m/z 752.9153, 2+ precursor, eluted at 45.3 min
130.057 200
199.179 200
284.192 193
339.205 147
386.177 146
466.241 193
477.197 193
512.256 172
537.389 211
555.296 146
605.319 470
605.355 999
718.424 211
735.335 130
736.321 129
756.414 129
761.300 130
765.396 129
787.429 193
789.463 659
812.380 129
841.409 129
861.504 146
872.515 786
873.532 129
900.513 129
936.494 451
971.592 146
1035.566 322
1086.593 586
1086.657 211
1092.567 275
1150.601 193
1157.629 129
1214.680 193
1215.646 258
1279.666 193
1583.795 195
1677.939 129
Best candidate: LLGADVM(+15.99)AIPGLYR
How sure: possible
Other possibilities: ILGADVM(+15.99)AIPGLYR (possible)
Leucine and isoleucine cannot be told apart here.
Precursor neutral mass: 1503.816 Da
Fragment matches, taking the likeliest candidate:
605.355,y5
789.463,y7
1086.593,y10-CH4SO
936.494,y8
1035.566,y9
718.424,y6
199.179,a2
284.192,b3
787.429,b8
1150.601,y10
339.205,AIPG internal
900.513,b9
1157.629,y11-CH4SO

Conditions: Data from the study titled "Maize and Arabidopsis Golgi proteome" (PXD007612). Organisms in this study: Arabidopsis thaliana and Zea mays. The study compares the proteomes of ER and Golgi membranes isolated by flotation centrifugation from etiolated maize coleoptiles and young Arabidopsis leaves, focusing on cell wall synthesis enzymes. Maize Golgi membranes were further separated by free-flow electrophoresis into fractions to examine how the proteins are distributed across them. Protein digestion was performed with trypsin. Data acquired on TripleTOF 5600.